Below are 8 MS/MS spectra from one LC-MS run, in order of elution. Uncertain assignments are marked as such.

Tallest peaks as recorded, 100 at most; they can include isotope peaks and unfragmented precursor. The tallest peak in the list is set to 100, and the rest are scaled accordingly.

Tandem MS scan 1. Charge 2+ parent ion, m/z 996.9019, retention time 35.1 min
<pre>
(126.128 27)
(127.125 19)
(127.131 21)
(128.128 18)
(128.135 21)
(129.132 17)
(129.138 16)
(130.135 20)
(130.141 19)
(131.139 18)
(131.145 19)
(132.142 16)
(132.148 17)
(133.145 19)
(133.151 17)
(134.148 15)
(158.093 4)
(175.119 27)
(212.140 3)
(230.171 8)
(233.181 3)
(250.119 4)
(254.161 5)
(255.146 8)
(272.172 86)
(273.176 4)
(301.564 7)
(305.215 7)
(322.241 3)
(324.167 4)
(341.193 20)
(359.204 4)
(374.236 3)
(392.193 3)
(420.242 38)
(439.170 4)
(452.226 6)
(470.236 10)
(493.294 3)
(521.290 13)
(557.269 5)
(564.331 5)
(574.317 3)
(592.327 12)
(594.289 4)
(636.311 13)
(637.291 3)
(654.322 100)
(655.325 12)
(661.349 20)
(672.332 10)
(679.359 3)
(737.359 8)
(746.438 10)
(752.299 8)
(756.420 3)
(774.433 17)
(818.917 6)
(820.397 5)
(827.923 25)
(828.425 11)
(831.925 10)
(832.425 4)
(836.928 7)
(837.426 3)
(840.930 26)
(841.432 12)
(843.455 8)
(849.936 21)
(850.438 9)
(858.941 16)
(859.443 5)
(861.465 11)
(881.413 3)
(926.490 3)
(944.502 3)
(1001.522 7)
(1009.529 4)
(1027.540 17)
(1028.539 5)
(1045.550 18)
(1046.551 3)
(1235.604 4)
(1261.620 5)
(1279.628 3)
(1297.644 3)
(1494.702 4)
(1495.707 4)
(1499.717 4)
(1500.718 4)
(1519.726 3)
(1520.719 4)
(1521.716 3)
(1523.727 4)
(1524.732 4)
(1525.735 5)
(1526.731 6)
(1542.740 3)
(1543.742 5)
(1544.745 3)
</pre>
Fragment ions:
175.119,y1 +R
272.172,y2 +P
439.170,y3 +S(+79.97)
752.299,y6 +PSE
420.242,b1 +(+304.21)-D
521.290,b2 +T
592.327,b3 +A
679.359,b4 +S
158.093,y1-NH3
254.161,y2-H2O
255.146,y2-NH3
341.193,y3-H3PO4
470.236,y4-H3PO4
557.269,y5-H3PO4
654.322,y6-H3PO4
574.317,b3-H2O
661.349,b4-H2O
774.433,b5-H2O
861.465,b6-H3PO4
493.294,a2
564.331,a3
305.215,tag ion
126.128,reporter
127.125,reporter
127.131,reporter
128.128,reporter
128.135,reporter
129.132,reporter
129.138,reporter
130.135,reporter
130.141,reporter
131.139,reporter
131.145,reporter
132.142,reporter
132.148,reporter
133.145,reporter
133.151,reporter
134.148,reporter
273.176,y2 M+1
655.325,y6-H3PO4 M+1
Peptide call: (+304.21)-DTASLS(+79.97)TT(+79.97)PSES(+79.97)PR
P(correct): 80%
Competing matches: (+304.21)-DTASLST(+79.97)T(+79.97)PSES(+79.97)PR - 15%
The site of the modification is ambiguous.

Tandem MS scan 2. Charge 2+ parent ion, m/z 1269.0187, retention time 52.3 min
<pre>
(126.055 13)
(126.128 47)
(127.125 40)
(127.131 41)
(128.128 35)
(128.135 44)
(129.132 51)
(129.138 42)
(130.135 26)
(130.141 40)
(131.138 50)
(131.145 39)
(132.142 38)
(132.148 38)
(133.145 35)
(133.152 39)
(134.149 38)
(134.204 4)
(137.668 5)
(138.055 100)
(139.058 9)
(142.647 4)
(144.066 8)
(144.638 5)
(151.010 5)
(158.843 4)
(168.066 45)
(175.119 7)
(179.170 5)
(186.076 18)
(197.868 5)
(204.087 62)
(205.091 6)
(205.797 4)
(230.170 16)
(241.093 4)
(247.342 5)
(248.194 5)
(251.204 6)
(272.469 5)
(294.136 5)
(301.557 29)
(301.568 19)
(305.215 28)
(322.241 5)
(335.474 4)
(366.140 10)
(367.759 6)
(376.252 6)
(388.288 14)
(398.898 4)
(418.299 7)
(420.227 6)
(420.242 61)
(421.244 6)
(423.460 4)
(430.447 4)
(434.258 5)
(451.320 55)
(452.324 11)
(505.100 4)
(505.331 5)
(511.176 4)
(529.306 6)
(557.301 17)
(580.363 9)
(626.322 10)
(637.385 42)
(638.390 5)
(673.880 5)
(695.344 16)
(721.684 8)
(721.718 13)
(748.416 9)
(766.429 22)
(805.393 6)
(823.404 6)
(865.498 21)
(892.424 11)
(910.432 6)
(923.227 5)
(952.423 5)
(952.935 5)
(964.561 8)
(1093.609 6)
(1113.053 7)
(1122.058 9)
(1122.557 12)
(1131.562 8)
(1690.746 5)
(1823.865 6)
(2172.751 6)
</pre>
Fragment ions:
451.320,y1 +K(+304.21)
580.363,y2 +E
637.385,y3 +G
766.429,y4 +E
865.498,y5 +V
964.561,y6 +V
1093.609,y7 +E
420.242,b1 +(+304.21)-D
557.301,b2 +H
748.416,y4-H2O
626.322,b3-H3PO4
529.306,a2
305.215,tag ion
126.128,reporter
127.125,reporter
127.131,reporter
128.128,reporter
128.135,reporter
129.132,reporter
129.138,reporter
130.135,reporter
130.141,reporter
131.138,reporter
131.145,reporter
132.142,reporter
132.148,reporter
133.145,reporter
133.152,reporter
134.149,reporter
421.244,b1 M+1
452.324,y1 M+1
638.390,y3 M+1
Peptide call: (+304.21)-DHS(+79.97)S(+79.97)QS(+79.97)EEEVVEGEK(+304.21)
P(correct): 95%
PTMs: a TMTpro tag on the N-terminus, phosphorylation on S3, phosphorylation on S4, phosphorylation on S6 and a TMTpro tag on K15
Order taken from the database: S3-E8

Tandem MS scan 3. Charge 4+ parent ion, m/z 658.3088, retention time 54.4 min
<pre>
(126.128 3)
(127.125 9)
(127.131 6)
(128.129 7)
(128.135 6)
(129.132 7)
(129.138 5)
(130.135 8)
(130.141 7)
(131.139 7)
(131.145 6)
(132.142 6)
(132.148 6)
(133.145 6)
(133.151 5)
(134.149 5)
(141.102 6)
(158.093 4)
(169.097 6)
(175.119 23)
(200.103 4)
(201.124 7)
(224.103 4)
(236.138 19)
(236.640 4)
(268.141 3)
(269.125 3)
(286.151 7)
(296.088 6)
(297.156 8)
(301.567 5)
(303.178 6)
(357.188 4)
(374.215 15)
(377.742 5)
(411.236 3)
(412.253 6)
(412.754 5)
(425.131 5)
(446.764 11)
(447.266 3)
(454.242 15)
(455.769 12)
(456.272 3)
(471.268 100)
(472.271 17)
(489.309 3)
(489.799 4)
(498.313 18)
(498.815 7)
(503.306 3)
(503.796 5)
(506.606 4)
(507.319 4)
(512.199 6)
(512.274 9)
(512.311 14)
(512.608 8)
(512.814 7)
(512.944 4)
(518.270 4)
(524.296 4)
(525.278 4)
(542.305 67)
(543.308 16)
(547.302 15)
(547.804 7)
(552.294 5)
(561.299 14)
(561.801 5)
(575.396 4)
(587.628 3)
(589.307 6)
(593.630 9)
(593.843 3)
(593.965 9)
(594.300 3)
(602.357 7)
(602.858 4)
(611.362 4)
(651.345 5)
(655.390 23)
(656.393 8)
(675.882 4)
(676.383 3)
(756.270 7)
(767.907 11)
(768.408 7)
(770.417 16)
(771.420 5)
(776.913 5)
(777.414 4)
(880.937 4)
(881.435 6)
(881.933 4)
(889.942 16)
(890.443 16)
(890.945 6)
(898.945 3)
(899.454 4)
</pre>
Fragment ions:
175.119,y1 +R
303.178,y2 +Q
374.215,y3 +A
471.268,y4 +P
236.138,y4++
542.305,y5 +A
655.390,y6 +I
770.417,y7 +D
377.742,b3++ +(+304.21)-RRH
561.299,b6++ +S(+79.97)SL
158.093,y1-NH3
286.151,y2-NH3
357.188,y3-NH3
454.242,y4-NH3
525.278,y5-NH3
412.253,b4-H3PO4++
455.769,b5-H3PO4++
512.311,b6-H3PO4++
552.294,b6-H2O++
611.362,b8-H3PO4++
651.345,b8-H2O++
675.882,b9-H3PO4++
141.102,int. AP-CO
169.097,int. AP
200.103,int. AQ
201.124,int. SL
297.156,int. PAQ
126.128,reporter
127.125,reporter
127.131,reporter
128.129,reporter
128.135,reporter
129.132,reporter
129.138,reporter
130.135,reporter
130.141,reporter
131.139,reporter
131.145,reporter
132.142,reporter
132.148,reporter
133.145,reporter
133.151,reporter
134.149,reporter
236.640,y4++ M+1
412.754,b4-H3PO4++ M+1
456.272,b5-H3PO4++ M+1
472.271,y4 M+1
512.814,b6-H3PO4++ M+1
543.308,y5 M+1
561.801,b6++ M+1
656.393,y6 M+1
676.383,b9-H3PO4++ M+1
771.420,y7 M+1
Peptide call: (+304.21)-RRHS(+79.97)SLPTES(+79.97)DEDIAPAQR with an M+1 precursor
P(correct): 75%
Competing matches: (+304.21)-RRHS(+79.97)SLPT(+79.97)ESDEDIAPAQR with an M+1 precursor - 15%; (+304.21)-RRHSS(+79.97)LPTES(+79.97)DEDIAPAQR with an M+1 precursor - 5%
The site of the modification is ambiguous.

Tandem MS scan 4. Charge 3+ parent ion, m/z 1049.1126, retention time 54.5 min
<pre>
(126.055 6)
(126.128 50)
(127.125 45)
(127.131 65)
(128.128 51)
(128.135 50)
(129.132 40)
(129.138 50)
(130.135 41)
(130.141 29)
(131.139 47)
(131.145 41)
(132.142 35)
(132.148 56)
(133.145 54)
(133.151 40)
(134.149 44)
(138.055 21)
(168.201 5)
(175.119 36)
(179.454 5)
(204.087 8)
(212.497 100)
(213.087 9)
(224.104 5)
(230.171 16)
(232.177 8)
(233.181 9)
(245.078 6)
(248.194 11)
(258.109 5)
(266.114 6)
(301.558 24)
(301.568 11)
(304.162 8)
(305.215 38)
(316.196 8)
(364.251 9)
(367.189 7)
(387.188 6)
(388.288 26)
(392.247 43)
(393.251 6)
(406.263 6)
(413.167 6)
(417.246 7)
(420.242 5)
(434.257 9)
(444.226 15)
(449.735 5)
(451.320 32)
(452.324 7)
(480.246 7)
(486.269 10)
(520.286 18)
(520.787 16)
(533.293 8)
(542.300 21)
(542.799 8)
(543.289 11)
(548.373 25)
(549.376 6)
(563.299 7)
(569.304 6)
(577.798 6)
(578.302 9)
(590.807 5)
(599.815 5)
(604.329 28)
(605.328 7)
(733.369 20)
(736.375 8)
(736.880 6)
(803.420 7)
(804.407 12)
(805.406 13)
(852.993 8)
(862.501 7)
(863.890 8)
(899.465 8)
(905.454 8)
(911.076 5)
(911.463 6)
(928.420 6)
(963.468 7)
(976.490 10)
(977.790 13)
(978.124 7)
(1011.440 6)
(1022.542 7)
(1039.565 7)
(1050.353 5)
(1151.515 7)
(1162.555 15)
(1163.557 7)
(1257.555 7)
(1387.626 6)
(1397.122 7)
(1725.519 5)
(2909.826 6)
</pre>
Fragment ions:
175.119,y1 +R
304.162,y2 +E
417.246,y3 +L
928.420,y7
392.247,b1 +(+304.21)-S
604.329,b3 +PD
733.369,b4 +E
804.407,b5 +A
905.454,b6 +T
976.490,b7 +A
1162.555,b9 +AD
486.269,y4-H3PO4
364.251,a1
258.109,int. AAD
387.188,int. DLSA
413.167,int. PDEA
305.215,tag ion
126.128,reporter
127.125,reporter
127.131,reporter
128.128,reporter
128.135,reporter
129.132,reporter
129.138,reporter
130.135,reporter
130.141,reporter
131.139,reporter
131.145,reporter
132.142,reporter
132.148,reporter
133.145,reporter
133.151,reporter
134.149,reporter
393.251,b1 M+1
605.328,b3 M+1
805.406,b5 M+1
1163.557,b9 M+1
Peptide call: (+304.21)-SPDEATAADQES(+79.97)EDDLSASRTS(+79.97)LER with an M+1 precursor
P(correct): 60%
Competing matches: (+304.21)-SPDEATAADQES(+79.97)EDDLSAS(+79.97)RTSLER with an M+1 precursor - 10%; (+304.21)-SPDEATAADQESEDDLS(+79.97)ASRTS(+79.97)LER with an M+1 precursor - 5%; (+304.21)-SPDEATAADQESEDDLSAS(+79.97)RTS(+79.97)LER with an M+1 precursor - 5%
The site of the modification is ambiguous.

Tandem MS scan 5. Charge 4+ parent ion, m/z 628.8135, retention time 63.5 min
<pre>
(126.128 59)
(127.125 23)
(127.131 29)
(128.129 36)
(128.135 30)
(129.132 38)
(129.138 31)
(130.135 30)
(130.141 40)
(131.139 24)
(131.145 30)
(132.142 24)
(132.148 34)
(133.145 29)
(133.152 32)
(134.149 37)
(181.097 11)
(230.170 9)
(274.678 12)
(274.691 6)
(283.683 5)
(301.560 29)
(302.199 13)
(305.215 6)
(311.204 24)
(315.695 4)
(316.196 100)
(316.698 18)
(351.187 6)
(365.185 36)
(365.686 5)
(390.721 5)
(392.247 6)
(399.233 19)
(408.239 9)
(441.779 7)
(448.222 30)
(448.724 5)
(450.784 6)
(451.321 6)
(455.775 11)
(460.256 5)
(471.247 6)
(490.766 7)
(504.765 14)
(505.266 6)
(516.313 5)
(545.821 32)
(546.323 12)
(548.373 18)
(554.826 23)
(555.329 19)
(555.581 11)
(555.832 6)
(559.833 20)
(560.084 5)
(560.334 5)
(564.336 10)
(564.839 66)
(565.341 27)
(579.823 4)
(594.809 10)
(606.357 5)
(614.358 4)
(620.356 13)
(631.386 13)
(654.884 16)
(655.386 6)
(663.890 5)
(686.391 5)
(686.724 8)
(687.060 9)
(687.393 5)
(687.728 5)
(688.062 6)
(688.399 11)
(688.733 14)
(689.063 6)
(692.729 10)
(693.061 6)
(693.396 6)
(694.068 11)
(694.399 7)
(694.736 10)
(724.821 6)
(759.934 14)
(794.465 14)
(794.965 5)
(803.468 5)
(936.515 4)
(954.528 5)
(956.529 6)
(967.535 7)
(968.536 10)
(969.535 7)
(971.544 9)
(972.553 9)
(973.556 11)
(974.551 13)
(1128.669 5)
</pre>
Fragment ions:
451.321,y1 +K(+304.21)
548.373,y2 +P
274.691,y2++
516.313,y6++
1128.669,y7 +P
564.839,y7++
392.247,b1 +(+304.21)-S
274.678,b2++ +R
365.185,b3++ +T(+79.97)
606.357,y8-H3PO4++
654.884,y9-H3PO4++
631.386,b3-H3PO4
316.196,b3-H3PO4++
448.222,b5-H3PO4++
504.765,b6-H3PO4++
305.215,tag ion
126.128,reporter
127.125,reporter
127.131,reporter
128.129,reporter
128.135,reporter
129.132,reporter
129.138,reporter
130.135,reporter
130.141,reporter
131.139,reporter
131.145,reporter
132.142,reporter
132.148,reporter
133.145,reporter
133.152,reporter
134.149,reporter
316.698,b3-H3PO4++ M+1
365.686,b3++ M+1
448.724,b5-H3PO4++ M+1
505.266,b6-H3PO4++ M+1
565.341,y7++ M+1
655.386,y9-H3PO4++ M+1
Peptide call: (+304.21)-SRT(+79.97)PS(+79.97)LPT(+79.97)PPTREPK(+304.21)
P(correct): 99%
PTMs: a TMTpro tag on the N-terminus, phosphorylation on T3, phosphorylation on S5, phosphorylation on T8 and a TMTpro tag on K15
Order taken from the database: P4-T8, P10-E13

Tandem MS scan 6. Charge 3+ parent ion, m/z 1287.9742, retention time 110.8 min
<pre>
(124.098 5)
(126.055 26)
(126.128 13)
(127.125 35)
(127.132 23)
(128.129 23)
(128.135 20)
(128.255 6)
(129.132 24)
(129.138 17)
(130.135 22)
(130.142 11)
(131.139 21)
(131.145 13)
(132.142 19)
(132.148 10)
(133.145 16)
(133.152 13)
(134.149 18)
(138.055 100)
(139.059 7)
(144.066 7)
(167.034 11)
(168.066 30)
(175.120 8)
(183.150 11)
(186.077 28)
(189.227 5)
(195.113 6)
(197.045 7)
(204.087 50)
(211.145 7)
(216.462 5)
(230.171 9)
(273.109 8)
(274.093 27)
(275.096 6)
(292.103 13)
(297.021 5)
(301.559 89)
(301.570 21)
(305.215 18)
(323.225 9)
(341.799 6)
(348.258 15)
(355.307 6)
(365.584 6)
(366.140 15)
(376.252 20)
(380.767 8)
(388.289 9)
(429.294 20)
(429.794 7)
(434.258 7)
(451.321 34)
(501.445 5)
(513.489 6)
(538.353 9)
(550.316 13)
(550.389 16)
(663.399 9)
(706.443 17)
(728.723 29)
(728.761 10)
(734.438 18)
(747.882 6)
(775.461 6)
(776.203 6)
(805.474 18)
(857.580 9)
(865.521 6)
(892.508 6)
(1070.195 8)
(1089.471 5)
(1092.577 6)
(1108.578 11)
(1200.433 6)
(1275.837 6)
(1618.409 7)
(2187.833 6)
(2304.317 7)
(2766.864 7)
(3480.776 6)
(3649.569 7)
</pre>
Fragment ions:
451.321,y1 +K(+304.21)
538.353,y2 +S
706.443,y4 +PA
376.252,b1 +(+304.21)-A
550.316,b3 +SS
663.399,b4 +L
734.438,b5 +A
805.474,b6 +A
892.508,b7 +S
1108.578,b9 +ES
775.461,y5-H3PO4
348.258,a1
305.215,tag ion
126.128,reporter
127.125,reporter
127.132,reporter
128.129,reporter
128.135,reporter
129.132,reporter
129.138,reporter
130.135,reporter
130.142,reporter
131.139,reporter
131.145,reporter
132.142,reporter
132.148,reporter
133.145,reporter
133.152,reporter
134.149,reporter
Peptide call: (+304.21)-ASSLAASESPASALPTGIPEAEPRS(+79.97)PQS(+79.97)PASK(+304.21) with an M+2 precursor
P(correct): 70%
Competing matches: (+304.21)-ASSLAASESPAS(+79.97)ALPTGIPEAEPRSPQS(+79.97)PASK(+304.21) with an M+2 precursor - 10%; (+304.21)-ASSLAASESPASALPT(+79.97)GIPEAEPRSPQS(+79.97)PASK(+304.21) with an M+2 precursor - 5%
The site of the modification is ambiguous.

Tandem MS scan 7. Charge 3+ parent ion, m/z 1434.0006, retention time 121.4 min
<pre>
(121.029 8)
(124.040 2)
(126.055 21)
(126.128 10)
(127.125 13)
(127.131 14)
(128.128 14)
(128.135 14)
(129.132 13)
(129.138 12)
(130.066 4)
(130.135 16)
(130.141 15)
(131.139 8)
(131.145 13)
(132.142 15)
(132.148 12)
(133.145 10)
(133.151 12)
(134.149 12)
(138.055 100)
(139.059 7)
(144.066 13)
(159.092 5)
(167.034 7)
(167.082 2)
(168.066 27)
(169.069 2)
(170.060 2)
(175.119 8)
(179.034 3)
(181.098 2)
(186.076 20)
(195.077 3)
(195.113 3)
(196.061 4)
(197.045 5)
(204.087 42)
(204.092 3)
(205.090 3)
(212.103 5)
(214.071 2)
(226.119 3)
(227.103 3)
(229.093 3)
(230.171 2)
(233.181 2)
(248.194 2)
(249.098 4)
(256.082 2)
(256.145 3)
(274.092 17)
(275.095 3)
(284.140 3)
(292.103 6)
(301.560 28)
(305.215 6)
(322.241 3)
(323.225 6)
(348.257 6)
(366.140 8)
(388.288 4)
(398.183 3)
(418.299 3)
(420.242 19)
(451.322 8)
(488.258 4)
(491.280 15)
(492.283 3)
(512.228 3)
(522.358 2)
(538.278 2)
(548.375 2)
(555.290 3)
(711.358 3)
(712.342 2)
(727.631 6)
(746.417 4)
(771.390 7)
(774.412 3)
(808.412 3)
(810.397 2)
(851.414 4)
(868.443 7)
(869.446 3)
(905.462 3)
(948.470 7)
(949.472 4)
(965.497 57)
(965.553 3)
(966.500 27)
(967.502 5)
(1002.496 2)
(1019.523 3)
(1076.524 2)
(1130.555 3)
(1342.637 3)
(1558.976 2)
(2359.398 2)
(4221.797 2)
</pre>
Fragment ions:
175.119,y1 +R
488.258,y5
771.390,y7 +PW
868.443,y8 +P
965.497,y9 +P
420.242,b1 +(+304.21)-D
491.280,b2 +A
774.412,b4 +PW
1002.496,b6 +NN
1130.555,b7 +Q
1342.637,b9 +PD
851.414,y8-NH3
948.470,y9-NH3
1076.524,y10-H2O
746.417,a4
398.183,int. PWN
512.228,int. PWNN
159.092,imm. W
305.215,tag ion
126.128,reporter
127.125,reporter
127.131,reporter
128.128,reporter
128.135,reporter
129.132,reporter
129.138,reporter
130.135,reporter
130.141,reporter
131.139,reporter
131.145,reporter
132.142,reporter
132.148,reporter
133.145,reporter
133.151,reporter
134.149,reporter
492.283,b2 M+1
869.446,y8 M+1
949.472,y9-NH3 M+1
966.500,y9 M+1
967.502,y9 M+2
Peptide call: (+304.21)-DAPWNNQPDPNWNNQFEGPWNNQHEPPPWGGAQR with an M+1 precursor
P(correct): 70%

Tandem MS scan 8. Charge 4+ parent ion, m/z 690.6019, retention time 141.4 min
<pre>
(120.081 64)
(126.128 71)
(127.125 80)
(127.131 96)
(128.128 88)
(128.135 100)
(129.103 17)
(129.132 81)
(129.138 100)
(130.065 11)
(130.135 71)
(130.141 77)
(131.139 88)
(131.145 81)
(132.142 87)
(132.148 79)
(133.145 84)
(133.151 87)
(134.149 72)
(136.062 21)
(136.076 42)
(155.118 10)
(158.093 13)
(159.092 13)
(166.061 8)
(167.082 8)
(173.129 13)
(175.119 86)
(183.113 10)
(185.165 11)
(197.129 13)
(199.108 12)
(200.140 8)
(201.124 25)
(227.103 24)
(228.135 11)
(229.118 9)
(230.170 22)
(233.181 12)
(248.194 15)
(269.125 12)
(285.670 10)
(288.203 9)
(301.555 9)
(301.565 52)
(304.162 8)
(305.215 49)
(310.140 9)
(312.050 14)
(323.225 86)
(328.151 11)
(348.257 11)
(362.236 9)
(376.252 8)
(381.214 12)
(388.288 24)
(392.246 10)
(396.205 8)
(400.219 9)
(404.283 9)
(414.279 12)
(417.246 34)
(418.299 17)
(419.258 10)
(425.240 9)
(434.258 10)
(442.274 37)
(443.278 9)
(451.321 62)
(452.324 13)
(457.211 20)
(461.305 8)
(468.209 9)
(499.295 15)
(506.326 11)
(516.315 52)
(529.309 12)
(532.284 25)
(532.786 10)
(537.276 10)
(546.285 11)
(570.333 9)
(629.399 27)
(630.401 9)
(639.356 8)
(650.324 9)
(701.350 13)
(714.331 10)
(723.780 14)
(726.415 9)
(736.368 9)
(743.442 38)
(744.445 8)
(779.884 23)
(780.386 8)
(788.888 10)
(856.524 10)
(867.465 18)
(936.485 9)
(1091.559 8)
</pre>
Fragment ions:
175.119,y1 +R
304.162,y2 +E
417.246,y3 +L
516.315,y4 +V
629.399,y5 +L
743.442,y6 +N
856.524,y7 +L
442.274,b1 +(+304.21)-H
570.333,b2 +Q
285.670,b2++
158.093,y1-NH3
400.219,y3-NH3
726.415,y6-NH3
639.356,b3-H3PO4
867.465,b5-H3PO4
1091.559,b7-H3PO4
546.285,b7-H3PO4++
788.888,b12-H3PO4++
414.279,a1
310.140,int. PET-H2O
328.151,int. PET
305.215,tag ion
126.128,reporter
127.125,reporter
127.131,reporter
128.128,reporter
128.135,reporter
129.132,reporter
129.138,reporter
130.135,reporter
130.141,reporter
131.139,reporter
131.145,reporter
132.142,reporter
132.148,reporter
133.145,reporter
133.151,reporter
134.149,reporter
443.278,b1 M+1
630.401,y5 M+1
744.445,y6 M+1
Peptide call: (+304.21)-HQS(+79.97)LDSHPETASIDLNLVLER with an M+1 precursor
P(correct): 95%
PTMs: a TMTpro tag on the N-terminus and phosphorylation on S3
Order taken from the database: S3-D14

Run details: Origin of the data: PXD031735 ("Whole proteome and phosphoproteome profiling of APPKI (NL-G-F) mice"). Sample origin: Mus musculus. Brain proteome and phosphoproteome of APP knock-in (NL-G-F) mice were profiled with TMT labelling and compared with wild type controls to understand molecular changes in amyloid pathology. Sample conditions: material: brain. Proteins were cut into peptides with trypsin. The instrument was Q Exactive HF, and the fragmentation method was HCD.